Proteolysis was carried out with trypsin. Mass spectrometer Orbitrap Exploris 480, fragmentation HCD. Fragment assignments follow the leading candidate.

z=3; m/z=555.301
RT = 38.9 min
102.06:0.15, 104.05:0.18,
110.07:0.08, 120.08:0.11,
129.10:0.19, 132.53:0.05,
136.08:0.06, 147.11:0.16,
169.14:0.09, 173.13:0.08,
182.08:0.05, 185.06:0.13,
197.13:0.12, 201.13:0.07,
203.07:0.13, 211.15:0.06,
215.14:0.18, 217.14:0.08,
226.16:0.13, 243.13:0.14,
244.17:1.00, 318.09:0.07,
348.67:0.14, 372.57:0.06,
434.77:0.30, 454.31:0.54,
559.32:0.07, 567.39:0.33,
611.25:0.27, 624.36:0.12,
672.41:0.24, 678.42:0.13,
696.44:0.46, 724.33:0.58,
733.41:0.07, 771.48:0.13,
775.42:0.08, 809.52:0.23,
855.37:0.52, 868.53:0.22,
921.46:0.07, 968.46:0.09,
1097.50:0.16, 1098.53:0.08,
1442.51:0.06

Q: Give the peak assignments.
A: immonium E 102.06, immonium M 104.05, immonium H 110.07, y1-18 129.10, y1 147.11, a2 203.07, internal LP 211.15, y2-18 226.16, y2 244.17, b3 318.09, y4 454.31, y5 567.39, b6 611.25, y11^2+ 624.36, y6-18 678.42, y6 696.44, b7 724.33, y7 809.52, b8 855.37, b9 968.46, b10 1097.50

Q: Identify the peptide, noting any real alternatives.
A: DDSVHGIMIELPLPK, probability 0.98
Apparently also in the isolation window: EIPVLEALAR (2+, m/z 555.83): b2 243.13, y5 559.32, y6 672.41, y7 771.48, y8 868.53